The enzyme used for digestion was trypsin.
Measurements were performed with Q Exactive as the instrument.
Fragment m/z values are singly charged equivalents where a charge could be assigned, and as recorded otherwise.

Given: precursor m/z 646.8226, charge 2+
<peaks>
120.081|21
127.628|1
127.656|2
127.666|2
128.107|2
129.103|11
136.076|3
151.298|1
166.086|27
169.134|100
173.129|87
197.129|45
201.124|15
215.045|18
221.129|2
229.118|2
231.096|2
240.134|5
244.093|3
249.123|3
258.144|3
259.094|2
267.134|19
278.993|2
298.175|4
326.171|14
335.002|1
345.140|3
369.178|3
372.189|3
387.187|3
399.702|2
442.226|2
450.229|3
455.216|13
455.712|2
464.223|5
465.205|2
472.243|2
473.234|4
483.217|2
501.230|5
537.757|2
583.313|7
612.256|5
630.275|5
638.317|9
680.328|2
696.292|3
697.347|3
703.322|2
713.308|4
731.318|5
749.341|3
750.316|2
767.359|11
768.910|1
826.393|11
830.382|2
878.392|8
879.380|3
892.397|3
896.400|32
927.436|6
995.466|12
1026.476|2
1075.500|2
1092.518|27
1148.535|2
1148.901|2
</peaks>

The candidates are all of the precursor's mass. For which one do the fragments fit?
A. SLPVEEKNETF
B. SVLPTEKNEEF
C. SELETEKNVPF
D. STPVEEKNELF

A. Matched b and y ions per candidate: 9 for A, 2 for B, 1 for C and 1 for D.

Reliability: 0.99
Assigned peaks: 120.08 (immonium F), 166.09 (y1), 169.13 (int(PV-28)), 173.13 (a2), 197.13 (int(PV)), 201.12 (b2), 229.12 (int(VE)), 231.10 (int(ET)), 240.13 (int(EK-18)), 244.09 (int(NE)), 249.12 (y2-18), 258.14 (int(EK)), 259.09 (int(EE)), 267.13 (y2), 298.18 (b3), 326.17 (int(PVE)), 345.14 (int(NET)), 369.18 (int(EEK-18)), 372.19 (int(EKN)), 387.19 (int(EEK)), 455.22 (int(PVEE)), 473.23 (int(KNET)), 501.23 (int(EEKN)), 537.76 (y9-18^2+), 583.31 (int(PVEEK)), 638.32 (y5), 697.35 (int(PVEEKN)), 749.34 (y6-18), 767.36 (y6), 878.39 (y7-18), 879.38 (y7-17), 896.40 (y7), 995.47 (y8), 1075.50 (y9-17), 1092.52 (y9)